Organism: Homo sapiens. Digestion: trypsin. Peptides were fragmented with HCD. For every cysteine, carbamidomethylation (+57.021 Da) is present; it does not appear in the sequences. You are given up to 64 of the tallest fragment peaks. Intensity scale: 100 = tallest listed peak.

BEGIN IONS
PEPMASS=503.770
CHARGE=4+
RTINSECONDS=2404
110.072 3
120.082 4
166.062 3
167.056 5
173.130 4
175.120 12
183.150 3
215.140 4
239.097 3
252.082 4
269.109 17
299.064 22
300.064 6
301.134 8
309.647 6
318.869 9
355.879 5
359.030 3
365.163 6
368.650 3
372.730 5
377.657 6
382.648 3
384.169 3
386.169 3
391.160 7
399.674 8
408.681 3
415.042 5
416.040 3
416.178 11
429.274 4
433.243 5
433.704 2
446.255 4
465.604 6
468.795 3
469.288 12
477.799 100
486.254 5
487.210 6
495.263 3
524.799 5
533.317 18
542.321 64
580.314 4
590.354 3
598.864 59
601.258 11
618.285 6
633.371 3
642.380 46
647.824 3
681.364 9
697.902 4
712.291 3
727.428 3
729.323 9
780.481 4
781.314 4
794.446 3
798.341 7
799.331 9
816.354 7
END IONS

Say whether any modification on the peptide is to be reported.
No modifications to list.

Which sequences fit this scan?
MHFANQSIEPLGRKVER
How sure: 0.99

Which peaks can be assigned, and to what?
imm. H (110.072); imm. F (120.082); y1 (175.120); b2 (269.109); b5^2 (301.134); y8^3 (318.869); b6^2 (365.163); y6^2 (372.730); b7-18^2 (399.674); b7^2 (408.681); b3 (416.178); y7^2 (429.274); y8-18^2 (468.795); y8-17^2 (469.288); y8^2 (477.799); y9-18^2 (533.317); y9^2 (542.321); y10-17^2 (590.354); y10^2 (598.864); b5 (601.258); y11-18^2 (633.371); y11^2 (642.380); y12-17^2 (697.902); b6-17 (712.291); y6-17 (727.428); b6 (729.323); b7-18 (798.341); b7-17 (799.331); b7 (816.354)

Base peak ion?
m/z 477.799, ion y8^2, the last 8 residues (PLGRKVER), charge 2+.

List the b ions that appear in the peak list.
b2, b3, b5, b6 and b7.

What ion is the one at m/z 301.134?
m/z 301.134 is identified as b5^2, representing the first 5 residues (MHFAN), charge 2+.